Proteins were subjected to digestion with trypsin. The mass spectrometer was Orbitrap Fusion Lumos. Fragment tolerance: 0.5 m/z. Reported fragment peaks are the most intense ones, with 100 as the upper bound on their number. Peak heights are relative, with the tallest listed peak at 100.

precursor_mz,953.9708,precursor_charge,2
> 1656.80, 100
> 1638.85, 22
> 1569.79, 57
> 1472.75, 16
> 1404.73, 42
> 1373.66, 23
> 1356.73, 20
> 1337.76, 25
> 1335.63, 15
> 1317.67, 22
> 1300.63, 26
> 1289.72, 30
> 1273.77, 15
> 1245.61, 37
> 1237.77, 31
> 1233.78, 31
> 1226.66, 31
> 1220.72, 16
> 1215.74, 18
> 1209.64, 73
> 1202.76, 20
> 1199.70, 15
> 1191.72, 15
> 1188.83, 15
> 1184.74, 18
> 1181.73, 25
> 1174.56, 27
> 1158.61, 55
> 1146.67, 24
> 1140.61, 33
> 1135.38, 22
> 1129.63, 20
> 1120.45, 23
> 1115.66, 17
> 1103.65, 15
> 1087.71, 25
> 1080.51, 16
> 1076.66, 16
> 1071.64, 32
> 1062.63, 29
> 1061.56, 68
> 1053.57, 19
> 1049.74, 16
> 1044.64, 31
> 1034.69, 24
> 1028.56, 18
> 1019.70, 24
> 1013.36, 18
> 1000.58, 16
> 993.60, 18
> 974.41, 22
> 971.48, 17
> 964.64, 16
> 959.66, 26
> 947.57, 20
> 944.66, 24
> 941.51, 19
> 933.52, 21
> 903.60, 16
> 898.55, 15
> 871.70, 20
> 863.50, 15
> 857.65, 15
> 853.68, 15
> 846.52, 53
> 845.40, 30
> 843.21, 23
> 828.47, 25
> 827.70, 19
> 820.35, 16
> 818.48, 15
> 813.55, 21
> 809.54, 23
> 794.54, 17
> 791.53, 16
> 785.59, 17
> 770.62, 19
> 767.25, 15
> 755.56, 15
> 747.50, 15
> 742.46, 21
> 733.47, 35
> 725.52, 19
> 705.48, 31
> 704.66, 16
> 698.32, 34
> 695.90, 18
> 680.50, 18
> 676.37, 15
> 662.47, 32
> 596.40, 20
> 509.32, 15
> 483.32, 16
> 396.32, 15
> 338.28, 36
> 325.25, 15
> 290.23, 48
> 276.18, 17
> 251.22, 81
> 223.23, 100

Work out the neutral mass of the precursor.
The expression (m/z − 1.00728) × 2 evaluates to 1905.927 Da.

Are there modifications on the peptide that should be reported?
No, none.

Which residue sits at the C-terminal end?
Phenylalanine, F.

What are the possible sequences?
* HISPVQALSEFKAMDSF | firm, 99%

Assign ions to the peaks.
a2: 223.23
y15: 1656.80
b2: 251.22
b11: 1209.64
y9: 1061.56
y14: 1569.79
b8: 846.52
y11: 1245.61
b3: 338.28
b7: 733.47
y6: 698.32
b6: 662.47
y7: 845.40
y10: 1174.56
b12: 1337.76
y12: 1373.66
y15-H2O: 1638.85
y8: 974.41
b9: 933.52
b14^2: 770.62
y14^2: 785.59
y13: 1472.75
b11-H2O: 1191.72
a8: 818.48

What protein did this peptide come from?
Catenin alpha-2 (CTNNA2, A0ABM5GKL2), residues 937 to 953.